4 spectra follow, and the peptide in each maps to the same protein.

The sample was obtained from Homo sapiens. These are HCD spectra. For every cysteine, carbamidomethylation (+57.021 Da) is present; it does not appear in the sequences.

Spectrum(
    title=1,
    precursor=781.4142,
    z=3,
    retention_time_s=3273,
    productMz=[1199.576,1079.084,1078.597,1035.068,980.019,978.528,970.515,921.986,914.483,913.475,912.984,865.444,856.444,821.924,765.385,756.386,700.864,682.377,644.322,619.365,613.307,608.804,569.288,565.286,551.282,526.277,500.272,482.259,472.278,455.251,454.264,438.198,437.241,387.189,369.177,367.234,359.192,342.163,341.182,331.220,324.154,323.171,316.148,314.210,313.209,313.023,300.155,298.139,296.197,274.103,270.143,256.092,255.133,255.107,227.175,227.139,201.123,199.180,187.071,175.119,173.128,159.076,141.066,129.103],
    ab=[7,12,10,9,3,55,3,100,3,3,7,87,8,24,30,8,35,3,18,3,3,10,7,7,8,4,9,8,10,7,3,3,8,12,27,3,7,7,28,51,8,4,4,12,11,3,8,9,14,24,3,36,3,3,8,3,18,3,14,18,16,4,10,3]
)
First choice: ADSLLLSLELASGSGQGLSPDRR
P(correct): 99%
Fragment matches: {"159.076": "a2", "173.128": "internal SL-CO", "175.119": "y1", "187.071": "b2", "199.180": "internal LL-CO", "201.123": "internal SL", "227.175": "internal LL", "256.092": "b3-H2O", "274.103": "b3", "296.197": "internal SLL-H2O", "298.139": "internal DSL-H2O", "313.209": "y2-H2O", "314.210": "internal SLL", "316.148": "internal DSL", "331.220": "y2", "359.192": "a4", "369.177": "b4-H2O", "387.189": "b4", "472.278": "a5", "482.259": "b5-H2O", "500.272": "b5", "526.277": "y4-NH3", "565.286": "y11^2", "608.804": "y12^2", "613.307": "y5-NH3", "644.322": "y13^2", "682.377": "b7-H2O", "700.864": "y14^2", "756.386": "y15-H2O^2", "765.385": "y15^2", "821.924": "y16^2", "856.444": "y17-H2O^2", "865.444": "y17^2", "912.984": "y18-H2O^2", "913.475": "y18-NH3^2", "921.986": "y18^2", "978.528": "y19^2", "1035.068": "y20^2", "1199.576": "y12-NH3"}

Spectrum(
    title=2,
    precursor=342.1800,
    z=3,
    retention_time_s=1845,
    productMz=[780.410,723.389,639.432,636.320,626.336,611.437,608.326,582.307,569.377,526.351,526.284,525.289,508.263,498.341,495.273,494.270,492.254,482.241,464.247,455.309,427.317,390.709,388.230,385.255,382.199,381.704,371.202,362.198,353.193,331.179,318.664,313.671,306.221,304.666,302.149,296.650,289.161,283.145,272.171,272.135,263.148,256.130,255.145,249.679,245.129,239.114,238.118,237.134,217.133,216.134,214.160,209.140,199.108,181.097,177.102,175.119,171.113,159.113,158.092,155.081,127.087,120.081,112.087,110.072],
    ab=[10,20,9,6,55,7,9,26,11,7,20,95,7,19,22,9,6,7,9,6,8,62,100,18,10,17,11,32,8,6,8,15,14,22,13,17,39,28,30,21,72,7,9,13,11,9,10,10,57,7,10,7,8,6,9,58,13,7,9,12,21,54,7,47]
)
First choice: PFGPTHVNR
P(correct): 90%
Fragment matches: {"110.072": "imm(H)", "112.087": "imm(R-NH3)", "120.081": "imm(F)", "127.087": "internal GP-CO", "155.081": "internal GP", "158.092": "y1-NH3", "171.113": "internal PT-CO", "175.119": "y1", "181.097": "internal PT-H2O", "199.108": "internal PT", "209.140": "internal HV-CO", "217.133": "a2", "237.134": "internal HV", "238.118": "internal GPT-H2O", "239.114": "internal TH", "245.129": "b2", "256.130": "internal GPT", "263.148": "y4^2", "272.135": "y2-NH3", "289.161": "y2", "302.149": "b3", "304.666": "y5-H2O^2", "313.671": "y5^2", "353.193": "y6-H2O^2", "362.198": "y6^2", "371.202": "y3-NH3", "381.704": "y7-H2O^2", "382.199": "y7-NH3^2", "388.230": "y3", "390.709": "y7^2", "464.247": "y8^2", "482.241": "b5-H2O", "508.263": "y4-NH3", "525.289": "y4", "608.326": "y5-H2O", "626.336": "y5", "723.389": "y6", "780.410": "y7"}

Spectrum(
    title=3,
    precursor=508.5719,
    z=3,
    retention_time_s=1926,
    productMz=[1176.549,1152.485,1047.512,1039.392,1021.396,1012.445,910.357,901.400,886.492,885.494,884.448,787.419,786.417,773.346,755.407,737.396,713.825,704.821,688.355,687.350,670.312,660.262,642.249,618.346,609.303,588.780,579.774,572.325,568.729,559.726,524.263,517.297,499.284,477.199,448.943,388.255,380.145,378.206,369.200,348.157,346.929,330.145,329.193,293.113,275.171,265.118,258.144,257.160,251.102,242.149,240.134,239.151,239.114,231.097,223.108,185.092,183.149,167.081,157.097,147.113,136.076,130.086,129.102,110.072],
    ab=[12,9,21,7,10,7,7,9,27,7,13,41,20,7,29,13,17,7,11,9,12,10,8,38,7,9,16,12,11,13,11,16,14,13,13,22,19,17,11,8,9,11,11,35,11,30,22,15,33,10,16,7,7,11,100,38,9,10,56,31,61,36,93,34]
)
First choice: PSYEYEHTELQK
P(correct): 99%
Fragment matches: {"110.072": "imm(H)", "129.102": "y1-H2O", "130.086": "y1-NH3", "136.076": "imm(Y)", "147.113": "y1", "157.097": "a2", "167.081": "b2-H2O", "185.092": "b2", "223.108": "internal SY-CO", "231.097": "internal TE", "239.114": "internal HT", "242.149": "internal LQ", "251.102": "internal SY", "257.160": "y2-H2O", "258.144": "y2-NH3", "265.118": "internal YE-CO", "275.171": "y2", "293.113": "internal YE", "330.145": "b3-H2O", "348.157": "b3", "369.200": "y6-H2O^2", "378.206": "y6^2", "380.145": "internal SYE", "388.255": "y3", "477.199": "b4", "499.284": "y4-H2O", "517.297": "y4", "524.263": "y8^2", "559.726": "b9-H2O^2", "568.729": "b9^2", "579.774": "y9-H2O^2", "588.780": "y9^2", "618.346": "y5", "670.312": "y10^2", "704.821": "y11-H2O^2", "713.825": "y11^2", "737.396": "y6-H2O", "755.407": "y6", "884.448": "y7", "1047.512": "y8", "1176.549": "y9"}

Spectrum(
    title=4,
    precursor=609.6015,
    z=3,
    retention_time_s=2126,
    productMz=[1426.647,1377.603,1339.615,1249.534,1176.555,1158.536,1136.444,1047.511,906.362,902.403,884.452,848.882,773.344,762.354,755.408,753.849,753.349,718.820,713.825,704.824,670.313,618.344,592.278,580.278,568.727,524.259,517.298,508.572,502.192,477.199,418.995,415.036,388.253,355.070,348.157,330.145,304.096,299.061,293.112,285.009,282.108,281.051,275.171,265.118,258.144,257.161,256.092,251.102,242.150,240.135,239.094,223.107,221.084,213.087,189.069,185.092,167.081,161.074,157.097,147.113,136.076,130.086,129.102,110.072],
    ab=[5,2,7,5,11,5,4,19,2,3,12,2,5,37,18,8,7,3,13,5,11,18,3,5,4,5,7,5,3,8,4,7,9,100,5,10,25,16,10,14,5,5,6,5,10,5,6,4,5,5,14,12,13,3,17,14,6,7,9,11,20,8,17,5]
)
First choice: MGDPSYEYEHTELQK
P(correct): 99%
Fragment matches: {"110.072": "imm(H)", "129.102": "y1-H2O", "130.086": "y1-NH3", "136.076": "imm(Y)", "147.113": "y1", "157.097": "internal PS-CO", "161.074": "a2", "167.081": "internal PS-H2O", "185.092": "internal PS", "189.069": "b2", "213.087": "internal DP", "223.107": "internal SY-CO", "242.150": "internal LQ", "251.102": "internal SY", "257.161": "y2-H2O", "258.144": "y2-NH3", "265.118": "internal YE-CO", "275.171": "y2", "293.112": "internal YE", "304.096": "b3", "330.145": "internal PSY-H2O", "348.157": "internal PSY", "388.253": "y3", "477.199": "internal PSYE", "508.572": "y12^3", "517.298": "y4", "524.259": "y8^2", "618.344": "y5", "670.313": "y10^2", "704.824": "y11-H2O^2", "713.825": "y11^2", "753.349": "y12-H2O^2", "753.849": "y12-NH3^2", "755.408": "y6", "762.354": "y12^2", "884.452": "y7", "1047.511": "y8", "1158.536": "y9-H2O", "1176.555": "y9", "1339.615": "y10", "1426.647": "y11"}

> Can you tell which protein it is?
Radial spoke head protein 9 homolog (RSPH9, Q9H1X1).

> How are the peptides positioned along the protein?
ADSLLLSLELASGSGQGLSPDRR (3-25), MGDPSYEYEHTELQK (104-118), PSYEYEHTELQK (107-118), PFGPTHVNR (163-171).

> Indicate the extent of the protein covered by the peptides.
17% of the sequence (47 out of 276 residues).